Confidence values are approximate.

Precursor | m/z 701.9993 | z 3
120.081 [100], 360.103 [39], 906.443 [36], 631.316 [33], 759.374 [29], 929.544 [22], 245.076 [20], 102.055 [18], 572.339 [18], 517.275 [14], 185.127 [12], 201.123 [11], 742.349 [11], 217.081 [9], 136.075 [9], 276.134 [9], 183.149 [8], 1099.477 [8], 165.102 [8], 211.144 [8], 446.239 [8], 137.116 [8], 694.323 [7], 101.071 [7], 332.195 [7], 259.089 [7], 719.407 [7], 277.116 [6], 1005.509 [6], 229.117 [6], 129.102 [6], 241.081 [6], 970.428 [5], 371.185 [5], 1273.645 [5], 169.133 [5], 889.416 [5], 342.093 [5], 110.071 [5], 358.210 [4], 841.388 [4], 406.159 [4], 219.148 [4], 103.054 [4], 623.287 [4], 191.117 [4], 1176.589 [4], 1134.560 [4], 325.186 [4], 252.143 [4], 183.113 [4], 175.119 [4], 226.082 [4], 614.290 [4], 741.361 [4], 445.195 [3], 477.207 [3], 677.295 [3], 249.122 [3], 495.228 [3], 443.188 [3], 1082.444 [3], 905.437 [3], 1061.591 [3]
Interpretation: DK[+8.0142]NEQAFEEVFQNANFR[+10.0083] [very high]
Modified residues: a heavy SILAC label on K2 and a heavy SILAC label on R17; Precursor error: -0.7 ppm; Backbone bonds with an ion: 14 of 16; Protein match: Replication protein A 70 kDa DNA-binding subunit (RPA1, P27694); Order not fixed by the main ion series: D1-K2, N3-E4
Ions assigned:
120.081 [100] [immonium F], 360.103 [39] [unassigned], 906.443 [36] [y7], 631.316 [33] [y5], 759.374 [29] [y6], 929.544 [22] [unassigned], 245.076 [20] [unassigned], 102.055 [18] [immonium E], 572.339 [18] [unassigned], 517.275 [14] [y4], 185.127 [12] [y1], 201.123 [11] [int(EV-CO)], 742.349 [11] [y6-NH3], 217.081 [9] [unassigned], 136.075 [9] [unassigned], 276.134 [9] [int(FQ)], 183.149 [8] [unassigned], 1099.477 [8] [b9], 165.102 [8] [unassigned], 211.144 [8] [unassigned], 446.239 [8] [y3], 137.116 [8] [unassigned], 694.323 [7] [b6], 101.071 [7] [immonium Q], 332.195 [7] [y2], 259.089 [7] [unassigned], 719.407 [7] [unassigned], 277.116 [6] [int(FE)], 1005.509 [6] [y8], 229.117 [6] [int(EV)], 129.102 [6] [unassigned], 241.081 [6] [unassigned], 970.428 [5] [b8], 371.185 [5] [unassigned], 1273.645 [5] [unassigned], 169.133 [5] [unassigned], 889.416 [5] [y7-NH3], 342.093 [5] [unassigned], 110.071 [5] [unassigned], 358.210 [4] [unassigned], 841.388 [4] [b7], 406.159 [4] [int(FEE)], 219.148 [4] [unassigned], 103.054 [4] [unassigned], 623.287 [4] [b5], 191.117 [4] [unassigned], 1176.589 [4] [unassigned], 1134.560 [4] [y9], 325.186 [4] [unassigned], 252.143 [4] [b2], 183.113 [4] [unassigned], 175.119 [4] [unassigned], 226.082 [4] [unassigned], 614.290 [4] [y5-NH3], 741.361 [4] [y12²⁺], 445.195 [3] [unassigned], 477.207 [3] [b8-NH3²⁺], 677.295 [3] [b6-NH3], 249.122 [3] [int(FE-CO)], 495.228 [3] [b4], 443.188 [3] [int(NEQA)], 1082.444 [3] [b9-NH3], 905.437 [3] [unassigned], 1061.591 [3] [unassigned]

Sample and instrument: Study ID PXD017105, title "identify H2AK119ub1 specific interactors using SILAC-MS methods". The sample analysed here came from Homo sapiens. The study seeks nuclear proteins that bind specifically to nucleosomes carrying H2A lysine 119 monoubiquitination. Immobilised unmodified H2A or H2AK119ub1 mononucleosomes were incubated with SILAC light or heavy 293T nuclear extracts, and the pull-downs were combined and analysed in forward and label-swapped reverse experiments, each in duplicate. Conditions of this sample: strain: HEK293T; material: nuclear extract pull-down; extract: mononucleosome pull-down, in-gel digest; bait: H2AK119ub1 mononucleosome and unmodified H2A mononucleosome mixed. The enzyme used for digestion was trypsin. Spectra were recorded on Q Exactive using HCD fragmentation.